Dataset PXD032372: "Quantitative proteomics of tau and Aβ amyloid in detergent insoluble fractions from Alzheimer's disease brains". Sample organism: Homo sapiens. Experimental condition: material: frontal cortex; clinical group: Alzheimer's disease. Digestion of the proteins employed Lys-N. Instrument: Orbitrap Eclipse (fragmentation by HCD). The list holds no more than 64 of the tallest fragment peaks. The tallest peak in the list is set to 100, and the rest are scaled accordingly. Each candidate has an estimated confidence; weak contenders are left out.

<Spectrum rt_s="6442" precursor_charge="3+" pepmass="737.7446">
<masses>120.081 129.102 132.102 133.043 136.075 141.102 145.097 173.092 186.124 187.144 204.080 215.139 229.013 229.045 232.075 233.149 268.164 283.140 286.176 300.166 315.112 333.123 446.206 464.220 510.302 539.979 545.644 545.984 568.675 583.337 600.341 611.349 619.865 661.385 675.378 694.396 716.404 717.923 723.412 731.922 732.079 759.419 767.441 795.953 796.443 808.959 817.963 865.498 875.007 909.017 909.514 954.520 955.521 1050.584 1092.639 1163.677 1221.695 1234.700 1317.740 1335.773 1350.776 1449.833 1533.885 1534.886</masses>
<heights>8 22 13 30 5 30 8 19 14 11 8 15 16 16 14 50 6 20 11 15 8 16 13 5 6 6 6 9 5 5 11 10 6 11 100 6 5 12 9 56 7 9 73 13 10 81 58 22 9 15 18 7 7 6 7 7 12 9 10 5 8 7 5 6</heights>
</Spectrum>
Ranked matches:
1. K(+57.02)NPILERLAEQIATLC(+57.02)ATL, probability 0.55
2. (+57.02)-KNPILERLAEQIATLC(+57.02)ATL, probability 0.30
3. none of these, probability 0.15
Protein: Syntaxin-binding protein 1 (STXBP1, P61764)
Labelled peaks, assuming the first: 132.102 = y1, 233.149 = y2, 464.220 = y4, 300.166 = b2, 510.302 = b4, 1221.695 = b10, 611.349 = b10++, 675.378 = b11++, 731.922 = b12++, 1533.885 = b13, 767.441 = b13++, 817.963 = b14++, 954.520 = b16++, 215.139 = y2-H2O, 286.176 = y3-H2O, 446.206 = y4-H2O, 283.140 = b2-NH3, 723.412 = b12-NH3++, 808.959 = b14-H2O++, 865.498 = b15-H2O++, 145.097 = int AT-CO, 173.092 = int AT, 204.080 = int C(+57.02)A-CO, 232.075 = int C(+57.02)A, 315.112 = int C(+57.02)AT-H2O, 333.123 = int C(+57.02)AT, 133.043 = Imm-C(cam), 1534.886 = b13 iso1